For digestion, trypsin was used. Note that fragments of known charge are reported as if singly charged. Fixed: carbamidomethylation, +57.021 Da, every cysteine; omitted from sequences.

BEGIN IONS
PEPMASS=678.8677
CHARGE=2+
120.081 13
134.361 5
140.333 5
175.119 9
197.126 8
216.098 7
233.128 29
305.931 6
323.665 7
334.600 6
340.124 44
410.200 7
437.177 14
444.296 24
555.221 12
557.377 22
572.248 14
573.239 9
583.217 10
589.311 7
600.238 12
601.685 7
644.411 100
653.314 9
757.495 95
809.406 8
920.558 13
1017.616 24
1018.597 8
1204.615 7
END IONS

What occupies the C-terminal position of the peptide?
Residue: arginine (R).

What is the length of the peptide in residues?
12 residues.

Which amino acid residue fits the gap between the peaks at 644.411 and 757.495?
That is a gap of 113.084, so it matches leucine or isoleucine (L/I) (residue mass 113.084).

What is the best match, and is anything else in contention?
* [-17.0265]-QNNPYLSLGIVR | high

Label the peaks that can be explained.
175.119 is y_1, 340.124 is b_3, 437.177 is b_4, 444.296 is y_4, 557.377 is y_5, 572.248 is a_5, 583.217 is b_5-17, 600.238 is b_5, 644.411 is y_6, 757.495 is y_7, 920.558 is y_8, 1017.616 is y_9

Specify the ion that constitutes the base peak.
The peak at m/z 644.411 comes from y_6, that is, the last 6 residues (SLGIVR), charge 1+.